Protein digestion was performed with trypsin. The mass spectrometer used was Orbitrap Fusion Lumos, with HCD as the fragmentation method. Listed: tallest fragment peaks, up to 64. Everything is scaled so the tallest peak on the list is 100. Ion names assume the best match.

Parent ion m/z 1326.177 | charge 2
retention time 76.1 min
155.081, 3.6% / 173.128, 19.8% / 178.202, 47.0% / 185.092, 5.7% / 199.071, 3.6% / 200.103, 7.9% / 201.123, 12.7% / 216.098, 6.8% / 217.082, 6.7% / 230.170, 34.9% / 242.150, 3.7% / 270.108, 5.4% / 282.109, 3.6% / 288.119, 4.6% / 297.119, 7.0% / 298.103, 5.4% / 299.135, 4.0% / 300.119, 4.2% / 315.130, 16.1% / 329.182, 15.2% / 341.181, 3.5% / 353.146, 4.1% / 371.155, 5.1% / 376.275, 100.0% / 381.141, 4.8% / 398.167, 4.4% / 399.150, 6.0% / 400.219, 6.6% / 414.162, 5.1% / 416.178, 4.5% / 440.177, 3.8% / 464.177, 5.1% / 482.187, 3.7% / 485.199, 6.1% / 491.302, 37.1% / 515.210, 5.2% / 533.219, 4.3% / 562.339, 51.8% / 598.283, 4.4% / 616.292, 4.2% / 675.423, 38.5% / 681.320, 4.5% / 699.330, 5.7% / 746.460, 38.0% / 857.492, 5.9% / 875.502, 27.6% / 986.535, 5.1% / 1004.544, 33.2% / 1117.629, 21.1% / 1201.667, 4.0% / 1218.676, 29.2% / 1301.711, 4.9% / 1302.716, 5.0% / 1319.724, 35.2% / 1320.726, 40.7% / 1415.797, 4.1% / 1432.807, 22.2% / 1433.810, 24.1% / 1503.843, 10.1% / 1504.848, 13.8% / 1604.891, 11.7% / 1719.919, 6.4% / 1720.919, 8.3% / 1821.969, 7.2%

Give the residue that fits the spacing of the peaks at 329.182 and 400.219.
Peak-to-peak difference 71.037; matches alanine (A), residue mass 71.037.

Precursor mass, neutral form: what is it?
2650.339 Da, the result of (m/z minus 1.00728) times 2.

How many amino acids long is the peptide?
It contains 23 residues.

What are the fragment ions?
173.128 → a2+
199.071 → internal DT-H2O
200.103 → internal QA
201.123 → b2+
216.098 → internal TN
217.082 → internal DT
230.170 → tag ion
242.150 → internal LQ
270.108 → internal ADT-H2O
288.119 → internal ADT
315.130 → internal QAD
329.182 → b3+
376.275 → y1+
400.219 → b4+
416.178 → internal QADT
491.302 → y2+
562.339 → y3+
598.283 → b6-H2O+
616.292 → b6+
675.423 → y4+
699.330 → b7-H2O+
746.460 → y5+
857.492 → y6-H2O+
875.502 → y6+
986.535 → y7-H2O+
1004.544 → y7+
1117.629 → y8+
1218.676 → y9+
1301.711 → y10-H2O+
1302.716 → y10-H2O+ isotope
1319.724 → y10+
1320.726 → y10+ isotope
1432.807 → y11+
1433.810 → y11+ isotope
1503.843 → y12+
1504.848 → y12+ isotope
1604.891 → y13+
1719.919 → y14+
1720.919 → y14+ isotope

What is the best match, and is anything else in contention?
SLQADTTNTDTALTTLEEALADK[TMT6plex], 0.99

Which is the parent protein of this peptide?
ELKS/Rab6-interacting/CAST family member 1 (Erc1, Q99MI1), residues 603 to 625.

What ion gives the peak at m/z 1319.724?
m/z 1319.724: y10+, the last 10 residues (TTLEEALADK), charge 1+.

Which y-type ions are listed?
y1, y2, y3, y4, y5, y6, y7, y8, y9, y10, y11, y12, y13 and y14.

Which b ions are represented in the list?
b2, b3, b4 and b6.